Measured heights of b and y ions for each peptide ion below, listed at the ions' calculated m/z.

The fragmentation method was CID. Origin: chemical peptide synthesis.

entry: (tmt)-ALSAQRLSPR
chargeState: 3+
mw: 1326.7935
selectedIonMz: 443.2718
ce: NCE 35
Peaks
	175.119 | 16 [y1+]
	236.648 | 3 [y4++]
	272.172 | 17 [y2+]
	301.207 | 9 [b1+]
	314.698 | 5 [y5++]
	359.204 | 31 [y3+]
	378.727 | 3 [y6++]
	414.291 | 28 [b2+]
	428.764 | 100 [b6++]
	457.762 | 5 [y8++]
	472.288 | 57 [y4+]
	485.306 | 14 [b7++]
	501.323 | 33 [b3+]
	514.304 | 38 [y9++]
	528.822 | 90 [b8++]
	572.361 | 28 [b4+]
	577.348 | 16 [b9++]
	700.419 | 9 [b5+]

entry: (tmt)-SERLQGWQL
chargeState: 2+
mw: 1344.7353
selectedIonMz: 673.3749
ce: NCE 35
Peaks
	260.160 | 2 [y2+]
	317.202 | 4 [b1+]
	422.248 | 13 [b5++]
	446.240 | 15 [y3+]
	450.756 | 11 [y7++]
	543.798 | 46 [b7++]
	602.346 | 11 [b3+]
	607.828 | 100 [b8++]
	715.430 | 7 [b4+]
	843.489 | 13 [b5+]
	900.505 | 26 [y7+]
	1029.548 | 7 [y8+]
	1086.589 | 20 [b7+]

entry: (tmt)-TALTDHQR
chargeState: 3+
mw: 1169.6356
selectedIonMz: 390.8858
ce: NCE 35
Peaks
	175.119 | 14 [y1+]
	220.622 | 100 [y3++]
	278.135 | 17 [y4++]
	303.178 | 55 [y2+]
	328.659 | 40 [y5++]
	331.218 | 6 [b1+]
	402.255 | 61 [b2+]
	420.720 | 16 [y7++]
	434.740 | 26 [b6++]
	440.236 | 59 [y3+]
	498.769 | 20 [b7++]
	515.339 | 78 [b3+]
	555.263 | 51 [y4+]
	616.387 | 14 [b4+]
	656.311 | 26 [y5+]
	731.414 | 51 [b5+]

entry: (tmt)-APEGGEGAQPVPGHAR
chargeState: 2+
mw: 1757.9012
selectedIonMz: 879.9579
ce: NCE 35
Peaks
	301.207 | 27 [b1+]
	383.215 | 2 [y3+]
	398.260 | 1 [b2+]
	440.236 | 1 [y4+]
	527.303 | 19 [b3+]
	537.289 | 57 [y5+]
	559.789 | 1 [y11++]
	584.324 | 3 [b4+]
	616.810 | 2 [y13++]
	636.358 | 3 [y6+]
	641.346 | 4 [b5+]
	729.858 | 33 [y15++]
	733.410 | 48 [y7+]
	757.383 | 4 [b14++]
	770.388 | 22 [b6+]
	792.902 | 3 [b15++]
	827.410 | 6 [b7+]
	861.469 | 16 [y8+]
	898.447 | 10 [b8+]
	932.506 | 4 [y9+]
	989.528 | 31 [y10+]
	1026.505 | 38 [b9+]
	1118.570 | 4 [y11+]
	1123.558 | 4 [b10+]
	1175.592 | 6 [y12+]
	1222.627 | 46 [b11+]
	1232.613 | 33 [y13+]
	1361.656 | 3 [y14+]
	1376.701 | 2 [b13+]
	1458.708 | 100 [y15+]
	1513.760 | 3 [b14+]
	1584.797 | 8 [b15+]

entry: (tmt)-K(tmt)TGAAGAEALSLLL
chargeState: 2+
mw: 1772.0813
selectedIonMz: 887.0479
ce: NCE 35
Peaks
	508.319 | 5 [b7++]
	572.840 | 27 [b8++]
	587.428 | 3 [b1+]
	608.359 | 54 [b9++]
	664.901 | 63 [b10++]
	708.417 | 86 [b11++]
	758.466 | 2 [y7+]
	764.959 | 37 [b12++]
	816.534 | 3 [b4+]
	821.501 | 100 [b13++]
	1015.630 | 3 [b7+]
	1144.673 | 5 [b8+]
	1215.710 | 5 [b9+]
	1328.794 | 3 [b10+]

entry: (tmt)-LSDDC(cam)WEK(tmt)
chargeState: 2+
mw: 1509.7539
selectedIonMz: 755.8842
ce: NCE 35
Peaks
	343.254 | 16 [b1+]
	376.276 | 36 [y1+]
	430.286 | 8 [b2+]
	505.318 | 15 [y2+]
	545.313 | 76 [b3+]
	584.761 | 2 [y7++]
	660.340 | 100 [b4+]
	691.398 | 14 [y3+]
	820.371 | 10 [b5+]
	851.428 | 87 [y4+]
	966.455 | 72 [y5+]
	1006.450 | 9 [b6+]
	1081.482 | 11 [y6+]
	1135.493 | 29 [b7+]
	1168.514 | 34 [y7+]

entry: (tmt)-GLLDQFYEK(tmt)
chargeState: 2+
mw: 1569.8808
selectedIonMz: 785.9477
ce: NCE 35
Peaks
	287.192 | 7 [b1+]
	376.276 | 17 [y1+]
	400.276 | 15 [b2+]
	505.318 | 10 [y2+]
	513.360 | 14 [b3+]
	628.387 | 100 [b4+]
	668.382 | 20 [y3+]
	756.445 | 17 [b5+]
	815.450 | 17 [y4+]
	903.514 | 15 [b6+]
	943.509 | 67 [y5+]
	1058.536 | 25 [y6+]
	1066.577 | 11 [b7+]
	1171.620 | 14 [y7+]
	1195.620 | 19 [b8+]
	1284.704 | 4 [y8+]